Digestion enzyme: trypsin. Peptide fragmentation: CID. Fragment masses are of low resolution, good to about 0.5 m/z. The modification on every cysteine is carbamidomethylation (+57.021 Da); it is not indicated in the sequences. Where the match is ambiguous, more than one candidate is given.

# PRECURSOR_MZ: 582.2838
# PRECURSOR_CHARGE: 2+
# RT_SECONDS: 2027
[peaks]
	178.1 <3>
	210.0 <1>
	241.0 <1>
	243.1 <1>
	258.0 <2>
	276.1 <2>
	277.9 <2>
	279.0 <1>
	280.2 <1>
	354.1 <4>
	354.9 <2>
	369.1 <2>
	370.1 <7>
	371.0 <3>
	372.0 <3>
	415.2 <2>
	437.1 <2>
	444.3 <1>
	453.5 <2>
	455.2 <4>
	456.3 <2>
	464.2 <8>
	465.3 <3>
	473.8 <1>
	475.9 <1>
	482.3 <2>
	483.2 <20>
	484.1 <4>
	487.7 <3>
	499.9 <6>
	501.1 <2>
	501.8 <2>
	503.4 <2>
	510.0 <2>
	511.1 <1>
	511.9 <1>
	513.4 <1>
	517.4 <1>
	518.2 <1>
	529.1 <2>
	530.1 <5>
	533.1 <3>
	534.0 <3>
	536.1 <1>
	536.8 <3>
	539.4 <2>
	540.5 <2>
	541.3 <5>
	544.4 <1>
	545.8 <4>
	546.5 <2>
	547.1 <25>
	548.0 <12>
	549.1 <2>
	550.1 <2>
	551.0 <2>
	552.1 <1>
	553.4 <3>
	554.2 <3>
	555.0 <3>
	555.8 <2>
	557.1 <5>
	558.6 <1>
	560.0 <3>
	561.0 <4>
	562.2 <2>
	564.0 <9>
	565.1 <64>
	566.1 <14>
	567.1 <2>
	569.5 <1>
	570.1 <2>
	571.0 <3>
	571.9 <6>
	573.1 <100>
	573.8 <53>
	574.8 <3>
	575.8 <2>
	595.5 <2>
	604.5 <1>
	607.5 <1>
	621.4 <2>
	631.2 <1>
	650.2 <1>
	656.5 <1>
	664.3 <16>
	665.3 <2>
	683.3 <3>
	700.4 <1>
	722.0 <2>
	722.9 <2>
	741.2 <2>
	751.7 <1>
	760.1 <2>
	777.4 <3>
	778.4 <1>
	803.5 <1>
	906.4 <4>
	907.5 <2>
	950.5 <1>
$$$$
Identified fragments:
464.2  y4+
565.1  y5+ +T
664.3  y6+ +V
777.4  y7+ +L
906.4  y8+ +E
369.1  b3-H2O+
370.1  b3-NH3+
482.3  b4-H2O+
483.2  b4-NH3+
683.3  b6-NH3+
573.1  parent-H2O++
465.3  y4+ 13C
484.1  b4-NH3+ 13C
566.1  y5+ 13C
665.3  y6+ 13C
778.4  y7+ 13C
907.5  y8+ 13C
Best hit: QEELVTGMEK
Match probability: 99%
Molecular formula: C48H82N12O19S
Precursor mass error: -0.8 ppm
Backbone bonds with an ion: 5 of 9
Observed mass: 1162.553 Da